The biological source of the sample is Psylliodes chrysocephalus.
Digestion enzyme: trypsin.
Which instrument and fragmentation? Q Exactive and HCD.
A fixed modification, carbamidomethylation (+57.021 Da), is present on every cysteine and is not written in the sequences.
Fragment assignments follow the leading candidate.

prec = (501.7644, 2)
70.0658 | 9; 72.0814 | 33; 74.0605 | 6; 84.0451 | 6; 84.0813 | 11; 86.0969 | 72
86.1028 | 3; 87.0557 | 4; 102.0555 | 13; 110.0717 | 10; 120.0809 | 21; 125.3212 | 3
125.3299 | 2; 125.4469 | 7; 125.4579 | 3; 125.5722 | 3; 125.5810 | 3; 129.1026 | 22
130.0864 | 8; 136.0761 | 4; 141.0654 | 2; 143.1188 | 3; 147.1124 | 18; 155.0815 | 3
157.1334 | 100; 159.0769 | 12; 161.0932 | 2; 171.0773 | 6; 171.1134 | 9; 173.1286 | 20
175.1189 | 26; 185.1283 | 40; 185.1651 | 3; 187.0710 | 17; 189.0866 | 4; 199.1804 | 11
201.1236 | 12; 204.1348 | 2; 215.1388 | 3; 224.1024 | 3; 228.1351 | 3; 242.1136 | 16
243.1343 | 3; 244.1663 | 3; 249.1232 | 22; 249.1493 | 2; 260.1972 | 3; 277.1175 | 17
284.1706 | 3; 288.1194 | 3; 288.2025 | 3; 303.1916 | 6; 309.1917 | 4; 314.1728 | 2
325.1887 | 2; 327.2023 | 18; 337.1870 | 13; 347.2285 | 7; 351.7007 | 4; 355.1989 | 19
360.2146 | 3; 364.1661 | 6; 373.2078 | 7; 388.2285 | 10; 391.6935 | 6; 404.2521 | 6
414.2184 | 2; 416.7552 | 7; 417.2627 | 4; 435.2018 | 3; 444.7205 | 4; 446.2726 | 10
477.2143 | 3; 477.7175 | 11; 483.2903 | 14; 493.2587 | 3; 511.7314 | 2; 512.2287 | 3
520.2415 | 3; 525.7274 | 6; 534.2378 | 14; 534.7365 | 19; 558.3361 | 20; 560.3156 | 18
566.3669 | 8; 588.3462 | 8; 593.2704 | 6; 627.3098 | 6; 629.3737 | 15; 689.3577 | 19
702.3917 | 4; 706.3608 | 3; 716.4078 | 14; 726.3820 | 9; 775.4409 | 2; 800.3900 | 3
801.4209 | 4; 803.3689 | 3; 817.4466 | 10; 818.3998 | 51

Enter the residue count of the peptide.
9 amino acid residues.

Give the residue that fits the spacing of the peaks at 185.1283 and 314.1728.
gap=129.0445; residue=glutamate (E); residue mass=129.0426

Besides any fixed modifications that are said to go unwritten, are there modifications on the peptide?
No, nothing to report.

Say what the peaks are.
175.1189 [y(1)]; 288.2025 [y(2)]; 446.2726 [y(4)]; 560.3156 [y(5)]; 689.3577 [y(6)]; 818.3998 [y(7)]; 185.1283 [b(2)]; 314.1728 [b(3)]; 800.3900 [y(7)-H2O]; 157.1334 [a(2)]; 74.0605 [immonium T]; 84.0451 [immonium E-H2O]; 86.0969 [immonium L/I]; 87.0557 [immonium N]; 102.0555 [immonium E]

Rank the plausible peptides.
AIEENGTLR - confident, 99%

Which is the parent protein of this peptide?
Tropomodulin (PSYICH_LOCUS10988, A0A9P0GF19), residues 292 to 300.

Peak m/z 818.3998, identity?
m/z 818.3998 = y(7); the last 7 residues (EENGTLR), charge 1+.

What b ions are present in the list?
b2 and b3.

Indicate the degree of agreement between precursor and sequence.
+0.1 ppm, based on a calculated m/z of 501.7644.